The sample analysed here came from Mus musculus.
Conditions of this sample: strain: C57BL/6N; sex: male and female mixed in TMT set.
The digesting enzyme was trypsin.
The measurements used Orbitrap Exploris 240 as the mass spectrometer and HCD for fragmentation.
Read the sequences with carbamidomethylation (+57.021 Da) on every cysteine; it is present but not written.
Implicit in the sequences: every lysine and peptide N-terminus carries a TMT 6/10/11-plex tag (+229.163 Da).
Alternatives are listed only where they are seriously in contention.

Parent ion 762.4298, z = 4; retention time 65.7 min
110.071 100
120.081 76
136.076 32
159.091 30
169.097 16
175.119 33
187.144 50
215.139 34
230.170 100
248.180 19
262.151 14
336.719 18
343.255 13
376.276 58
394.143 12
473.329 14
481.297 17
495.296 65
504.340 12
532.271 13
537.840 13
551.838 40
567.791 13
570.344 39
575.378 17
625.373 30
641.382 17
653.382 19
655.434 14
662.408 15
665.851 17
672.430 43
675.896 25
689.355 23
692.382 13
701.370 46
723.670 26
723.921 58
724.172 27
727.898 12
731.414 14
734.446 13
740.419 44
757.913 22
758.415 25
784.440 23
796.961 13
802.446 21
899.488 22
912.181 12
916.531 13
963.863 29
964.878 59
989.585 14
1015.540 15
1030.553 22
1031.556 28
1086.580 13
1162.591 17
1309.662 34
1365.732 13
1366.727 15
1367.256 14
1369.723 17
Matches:
#1 KCLELFTELAEDKENYK (0.99)
PTMs: only the fixed ones
Elemental formula: C126[13C]16H228N26[15N]4O40S
Monoisotopic mass: 3045.6868 Da
Matched intensity: 38%
Cleavages seen: 10 of 16
Protein: Heat shock protein HSP 90-alpha (Hsp90aa1, P07901)
Location: 420-436
Protein's organism: Mus musculus
Order taken from the database: K1-E4, E11-D12, K13-E14, N15-Y16
Matched peaks: 120.081 = F immonium | 136.076 = Y immonium | 230.170 = tag ion | 376.276 = y1 | 495.296 = b4(2+) | 551.838 = b5(2+) | 570.344 = y5(2+) | 625.373 = b6(2+) | 653.382 = y3 | 675.896 = b7(2+) | 692.382 = y7(2+) | 727.898 = y8(2+) | 731.414 = b8-H2O(2+) | 740.419 = b8(2+) | 784.440 = y9(2+) | 796.961 = b9(2+) | 899.488 = y11(2+) | 989.585 = b4 | 1365.732 = y7-H2O | 1366.727 = y7-NH3